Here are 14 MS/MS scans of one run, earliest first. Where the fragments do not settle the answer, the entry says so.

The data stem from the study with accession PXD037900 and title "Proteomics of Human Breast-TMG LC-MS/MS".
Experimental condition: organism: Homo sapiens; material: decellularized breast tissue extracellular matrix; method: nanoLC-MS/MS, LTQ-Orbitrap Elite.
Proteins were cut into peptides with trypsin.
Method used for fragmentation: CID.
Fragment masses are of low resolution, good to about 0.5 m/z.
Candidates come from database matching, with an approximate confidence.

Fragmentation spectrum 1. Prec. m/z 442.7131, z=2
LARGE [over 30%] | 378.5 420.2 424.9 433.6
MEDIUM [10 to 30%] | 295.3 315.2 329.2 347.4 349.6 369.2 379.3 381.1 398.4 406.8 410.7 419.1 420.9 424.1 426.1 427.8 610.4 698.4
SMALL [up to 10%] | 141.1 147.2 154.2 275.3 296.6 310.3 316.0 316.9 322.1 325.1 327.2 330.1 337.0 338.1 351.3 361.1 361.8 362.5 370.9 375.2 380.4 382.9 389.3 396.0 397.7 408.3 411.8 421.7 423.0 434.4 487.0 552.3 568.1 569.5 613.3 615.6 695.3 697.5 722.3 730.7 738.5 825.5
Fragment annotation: y3 329.2 | y7 698.4 | b4 315.2 | b7 613.3 | parent-H2O++ 433.6
Proposed peptide: GEAGP[Oxidation]QGPR, weak

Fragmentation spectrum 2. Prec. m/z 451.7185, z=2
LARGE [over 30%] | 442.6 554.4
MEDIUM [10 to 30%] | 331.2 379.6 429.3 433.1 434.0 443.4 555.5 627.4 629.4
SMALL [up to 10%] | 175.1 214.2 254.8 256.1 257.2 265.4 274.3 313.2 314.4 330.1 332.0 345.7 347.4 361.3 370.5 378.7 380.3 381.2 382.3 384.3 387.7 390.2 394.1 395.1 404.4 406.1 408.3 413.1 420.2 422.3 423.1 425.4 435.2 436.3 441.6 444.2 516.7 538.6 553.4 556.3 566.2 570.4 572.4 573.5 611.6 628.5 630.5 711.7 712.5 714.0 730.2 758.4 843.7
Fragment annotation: nothing assigned
Proposed peptide: unidentified

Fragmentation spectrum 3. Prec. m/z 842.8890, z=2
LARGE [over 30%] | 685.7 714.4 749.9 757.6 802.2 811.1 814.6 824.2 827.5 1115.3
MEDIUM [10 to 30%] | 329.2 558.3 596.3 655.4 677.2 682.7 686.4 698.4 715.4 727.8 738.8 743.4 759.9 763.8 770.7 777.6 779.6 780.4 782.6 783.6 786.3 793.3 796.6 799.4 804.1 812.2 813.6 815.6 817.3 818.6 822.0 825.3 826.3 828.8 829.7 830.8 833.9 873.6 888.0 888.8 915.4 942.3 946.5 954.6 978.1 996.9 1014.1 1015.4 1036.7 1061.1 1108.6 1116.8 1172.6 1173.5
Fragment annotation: y3 329.2 | y6 596.3 | y7 743.4 | y11 1115.3 | y11++ 558.3 | y12 1172.6 | y14++ 685.7 | y15++ 714.4 | y16++ 749.9 | b11 942.3 | y8 or y17++ 814.6 | parent-H2O++ 833.9 | y12 13C 1173.5
Proposed peptide: GEAGPTGPM[Oxidation]GAM[Oxidation]GPLGPR, weak; alternatively GEAGPTGP[Oxidation]MGAM[Oxidation]GPLGPR, very weak
Positional isomers that this scan does not fully resolve.

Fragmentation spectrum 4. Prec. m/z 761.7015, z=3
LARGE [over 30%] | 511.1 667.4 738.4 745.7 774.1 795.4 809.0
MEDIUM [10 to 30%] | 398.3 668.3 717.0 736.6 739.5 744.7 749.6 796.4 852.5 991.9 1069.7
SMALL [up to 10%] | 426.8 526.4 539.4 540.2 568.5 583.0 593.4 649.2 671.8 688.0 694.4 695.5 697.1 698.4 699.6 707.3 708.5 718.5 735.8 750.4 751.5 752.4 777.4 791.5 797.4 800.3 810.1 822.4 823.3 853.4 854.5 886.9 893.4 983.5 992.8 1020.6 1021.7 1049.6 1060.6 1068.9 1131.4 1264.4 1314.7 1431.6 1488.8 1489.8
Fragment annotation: y9 852.5 | y9++ 426.8 | y12++ 539.4 | y13++ 583.0 | y19++ 809.0 | y21++ 886.9 | y23++ 991.9 | b8 667.4 | b9 738.4 | b18 1431.6 | b26++ 1068.9 | a7 540.2 | b5 or y8++ 398.3 | y11++ or b6 511.1 | y17++ or b19++ 744.7 | b10 or y8 795.4 | b8 13C 668.3 | b9 13C 739.5 | y9 13C 853.4
Proposed peptide: GEGGPP[Oxidation]GVAGPP[Oxidation]GGSGPAGPP[Oxidation]GPQGVK, weak; alternatively GEGGP[Oxidation]PGVAGPP[Oxidation]GGSGPAGPP[Oxidation]GPQGVK, very weak; alternatively GEGGPP[Oxidation]GVAGP[Oxidation]PGGSGPAGPP[Oxidation]GPQGVK, very weak
Positional isomers that this scan does not fully resolve.

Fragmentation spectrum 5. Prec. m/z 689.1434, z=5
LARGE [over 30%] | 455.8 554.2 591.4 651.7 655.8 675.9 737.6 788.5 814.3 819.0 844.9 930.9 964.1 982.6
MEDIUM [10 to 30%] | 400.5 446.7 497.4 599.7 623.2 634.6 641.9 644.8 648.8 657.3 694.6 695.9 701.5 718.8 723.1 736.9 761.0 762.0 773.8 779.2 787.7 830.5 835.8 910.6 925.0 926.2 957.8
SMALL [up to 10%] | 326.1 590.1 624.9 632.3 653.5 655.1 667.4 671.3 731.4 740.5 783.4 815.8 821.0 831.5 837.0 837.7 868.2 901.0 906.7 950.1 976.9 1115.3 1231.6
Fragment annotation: nothing assigned
Proposed peptide: no reliable match

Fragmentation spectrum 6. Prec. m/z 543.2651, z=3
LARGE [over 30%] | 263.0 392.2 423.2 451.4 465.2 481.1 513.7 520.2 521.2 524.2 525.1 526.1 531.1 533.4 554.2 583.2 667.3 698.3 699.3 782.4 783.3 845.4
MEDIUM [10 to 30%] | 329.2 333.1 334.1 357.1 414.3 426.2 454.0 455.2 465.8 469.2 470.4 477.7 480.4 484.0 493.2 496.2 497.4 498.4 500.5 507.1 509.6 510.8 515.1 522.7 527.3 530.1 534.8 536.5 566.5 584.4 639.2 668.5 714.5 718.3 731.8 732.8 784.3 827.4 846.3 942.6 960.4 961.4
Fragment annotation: y3 333.1 | y4 496.2 | y5 583.2 | y6 698.3 | y7 845.4 | y7++ 423.2 | y8 960.4 | y8++ 481.1 | y9++ 554.2 | b4 520.2 | b5 667.3 | b6 782.4 | b6++ 392.2 | b7++ 465.2 | b8++ 522.7 | b9++ 566.5 | b12-H2O++ 731.8 | a3 329.2 | b4 13C 521.2 | y5 13C 584.4 | b5 13C 668.5 | y6 13C 699.3 | b6 13C 783.3 | y7 13C 846.3
Proposed peptide: RSIYFDFDSYSVK with an M+1 precursor, very strong

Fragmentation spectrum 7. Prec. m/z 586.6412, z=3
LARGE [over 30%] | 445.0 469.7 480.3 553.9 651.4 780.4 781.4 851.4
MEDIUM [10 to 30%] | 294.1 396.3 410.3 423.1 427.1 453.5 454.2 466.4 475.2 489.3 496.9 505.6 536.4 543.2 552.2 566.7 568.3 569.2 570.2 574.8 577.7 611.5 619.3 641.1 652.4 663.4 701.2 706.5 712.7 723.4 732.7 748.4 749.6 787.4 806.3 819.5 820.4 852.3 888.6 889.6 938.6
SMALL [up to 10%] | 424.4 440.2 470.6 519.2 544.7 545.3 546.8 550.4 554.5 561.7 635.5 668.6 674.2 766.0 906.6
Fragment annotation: y2 294.1 | y3 423.1 | y4 536.4 | y5 651.4 | y6 780.4 | y7 851.4 | y8++ 469.7 | b6 619.3 | b7 748.4 | b8 819.5 | b8++ 410.3 | b9 906.6 | b10++ 489.3 | b11++ 553.9 | b12++ 611.5 | b9-H2O++ 445.0 | b10-H2O++ 480.3 | b11-H2O++ 544.7 | y5 13C 652.4 | y6 13C 781.4 | b8 13C 820.4 | y7 13C 852.3
Proposed peptide: IAAHLLEASAEDIEFK with an M+1 precursor, very strong

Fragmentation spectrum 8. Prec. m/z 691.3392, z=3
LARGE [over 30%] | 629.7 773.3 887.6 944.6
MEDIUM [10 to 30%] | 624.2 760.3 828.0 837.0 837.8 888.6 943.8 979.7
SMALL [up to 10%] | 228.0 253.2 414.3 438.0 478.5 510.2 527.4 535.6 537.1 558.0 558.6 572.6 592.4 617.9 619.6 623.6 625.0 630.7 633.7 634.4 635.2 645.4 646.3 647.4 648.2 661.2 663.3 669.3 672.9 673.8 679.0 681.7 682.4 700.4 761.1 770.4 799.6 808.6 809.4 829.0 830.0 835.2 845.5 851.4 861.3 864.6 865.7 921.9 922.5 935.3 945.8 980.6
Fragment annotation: y10++ 633.7 | y12++ 773.3 | y13++ 837.0 | y14++ 887.6 | y15++ 943.8 | y16++ 979.7 | b5 527.4 | y13-H2O++ 828.0 | b11++ or y15+++ 629.7
Proposed peptide: IAITQYDPVWAEHAWDR with an M+1 precursor, moderate

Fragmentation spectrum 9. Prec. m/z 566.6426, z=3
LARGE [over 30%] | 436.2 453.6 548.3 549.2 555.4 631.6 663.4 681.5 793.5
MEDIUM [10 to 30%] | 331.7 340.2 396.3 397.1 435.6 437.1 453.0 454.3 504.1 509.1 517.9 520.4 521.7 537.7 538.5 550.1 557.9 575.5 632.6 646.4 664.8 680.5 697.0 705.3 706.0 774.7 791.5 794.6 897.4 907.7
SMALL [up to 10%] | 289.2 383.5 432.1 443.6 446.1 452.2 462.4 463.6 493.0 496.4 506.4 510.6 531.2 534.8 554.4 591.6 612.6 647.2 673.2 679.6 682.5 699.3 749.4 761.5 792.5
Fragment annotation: y2 289.2 | y3 436.2 | y4 549.2 | y5 663.4 | y6 791.5 | y6++ 396.3 | y7++ 453.0 | b6 679.6 | b6++ 340.2 | b7 793.5 | b7++ 397.1 | b8++ 453.6 | b9++ 517.9 | b11++ 631.6 | y5-NH3 646.4 | b5-H2O 548.3 | y3 13C 437.1 | y4 13C 550.1 | y6 13C 792.5 | b7 13C 794.6
Proposed peptide: HLDVTLNLQNLFNR with an M+1 precursor, very strong

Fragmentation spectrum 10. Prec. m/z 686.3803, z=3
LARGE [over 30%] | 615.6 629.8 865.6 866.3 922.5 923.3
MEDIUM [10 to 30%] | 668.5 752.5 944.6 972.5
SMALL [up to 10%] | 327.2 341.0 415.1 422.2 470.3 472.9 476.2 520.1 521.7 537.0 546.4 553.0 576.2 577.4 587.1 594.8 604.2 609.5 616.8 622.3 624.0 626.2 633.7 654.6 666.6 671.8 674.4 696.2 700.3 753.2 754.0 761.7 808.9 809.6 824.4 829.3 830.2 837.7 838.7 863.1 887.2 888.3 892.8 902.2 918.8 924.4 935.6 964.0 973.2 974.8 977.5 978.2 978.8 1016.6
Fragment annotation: y6 700.3 | y15++ 865.6 | y16++ 922.5 | y17++ 972.5 | b3 327.2 | b6 668.5 | b8 824.4 | y16-H2O+++ 609.5
Proposed peptide: IVNPIMGVAFWKPEVEVK with an M+1 precursor, very strong

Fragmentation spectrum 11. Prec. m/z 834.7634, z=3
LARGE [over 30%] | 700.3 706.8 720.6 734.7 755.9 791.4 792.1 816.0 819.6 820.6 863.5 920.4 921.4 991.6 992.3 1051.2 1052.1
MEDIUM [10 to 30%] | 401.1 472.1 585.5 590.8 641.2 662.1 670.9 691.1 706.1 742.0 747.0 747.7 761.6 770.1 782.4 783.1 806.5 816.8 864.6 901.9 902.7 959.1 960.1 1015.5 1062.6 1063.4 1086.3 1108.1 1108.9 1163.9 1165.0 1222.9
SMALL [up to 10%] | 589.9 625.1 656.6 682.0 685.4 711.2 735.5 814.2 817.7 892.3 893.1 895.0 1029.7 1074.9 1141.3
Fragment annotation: y3 401.1 | y5 585.5 | y6 700.3 | y7 863.5 | y8 920.4 | y9 991.6 | y10 1062.6 | b12++ 720.6 | b14++ 792.1 | b15++ 820.6 | b16++ 901.9 | b20++ 1108.1 | y7 13C 864.6 | y8 13C 921.4 | y10 13C 1063.4
Proposed peptide: IVVHPYW[Oxidation]NSDNVAAGYDIALLR, very weak; alternatively IVVHP[Oxidation]YWNSDNVAAGYDIALLR, very weak
Positional isomers that this scan does not fully resolve.

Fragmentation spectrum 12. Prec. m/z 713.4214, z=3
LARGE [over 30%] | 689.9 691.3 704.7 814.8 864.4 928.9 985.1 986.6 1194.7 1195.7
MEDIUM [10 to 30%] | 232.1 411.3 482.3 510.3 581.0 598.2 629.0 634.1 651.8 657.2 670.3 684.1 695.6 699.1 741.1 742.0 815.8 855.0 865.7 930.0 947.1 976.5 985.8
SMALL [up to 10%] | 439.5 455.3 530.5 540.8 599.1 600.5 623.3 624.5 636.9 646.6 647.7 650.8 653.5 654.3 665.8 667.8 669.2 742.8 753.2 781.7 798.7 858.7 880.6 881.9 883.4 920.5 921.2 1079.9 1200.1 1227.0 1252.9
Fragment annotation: y11++ 598.2 | y12++ 634.1 | y14++ 741.1 | y15++ 814.8 | y16++ 864.4 | y17++ 928.9 | y18++ 985.1 | b4 411.3 | b5 510.3 | b6 657.2 | b17++ 881.9 | y6-NH3 653.5 | y16-H2O++ 855.0 | a5 482.3 | y6 or b13++ 670.3
Proposed peptide: APIEVFTLAIGNIKPVVEVK with an M+1 precursor, strong

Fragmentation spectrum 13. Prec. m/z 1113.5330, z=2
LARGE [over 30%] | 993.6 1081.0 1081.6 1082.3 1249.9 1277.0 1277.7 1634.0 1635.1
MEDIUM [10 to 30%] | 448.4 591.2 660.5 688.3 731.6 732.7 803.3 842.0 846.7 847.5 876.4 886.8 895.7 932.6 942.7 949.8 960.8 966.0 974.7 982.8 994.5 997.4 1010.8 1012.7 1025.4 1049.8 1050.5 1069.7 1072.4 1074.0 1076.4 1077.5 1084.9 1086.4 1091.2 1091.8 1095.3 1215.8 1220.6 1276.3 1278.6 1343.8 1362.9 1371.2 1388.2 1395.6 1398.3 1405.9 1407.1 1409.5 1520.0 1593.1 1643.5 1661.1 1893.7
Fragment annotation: y4 448.4 | y6 660.5 | y7 731.6 | y8 846.7 | y9 993.6 | y12 1277.0 | y13 1405.9 | y14 1520.0 | y15 1634.0 | b8-NH3 932.6 | b11-NH3 1215.8 | y7 13C 732.7 | y9 13C 994.5 | y13 13C 1407.1 | y15 13C 1635.1
Proposed peptide: EAYDINNEGLLFDALVDGEK with an M+1 precursor, very strong

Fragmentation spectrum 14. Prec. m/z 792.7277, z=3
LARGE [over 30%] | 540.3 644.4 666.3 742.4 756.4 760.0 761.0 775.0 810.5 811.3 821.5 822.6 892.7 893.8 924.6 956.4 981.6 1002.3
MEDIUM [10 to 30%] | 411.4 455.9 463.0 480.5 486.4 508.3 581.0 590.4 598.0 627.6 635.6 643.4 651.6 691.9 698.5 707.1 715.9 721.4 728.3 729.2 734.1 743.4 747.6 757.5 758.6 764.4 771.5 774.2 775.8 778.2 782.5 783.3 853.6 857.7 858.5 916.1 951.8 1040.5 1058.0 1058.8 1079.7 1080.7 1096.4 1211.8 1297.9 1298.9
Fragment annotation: y5 651.6 | y6 764.4 | y7 821.5 | y7++ 411.4 | y8 892.7 | y13++ 760.0 | y14++ 810.5 | y16++ 924.6 | y19++ 1096.4 | b6 643.4 | b7 756.4 | b8 857.7 | b13++ 742.4 | b14++ 778.2 | b19++ 1058.0 | b7 13C 757.5 | y7 13C 822.6
Proposed peptide: AIDDLDITPDEVWAGINYLNK with an M+1 precursor, very strong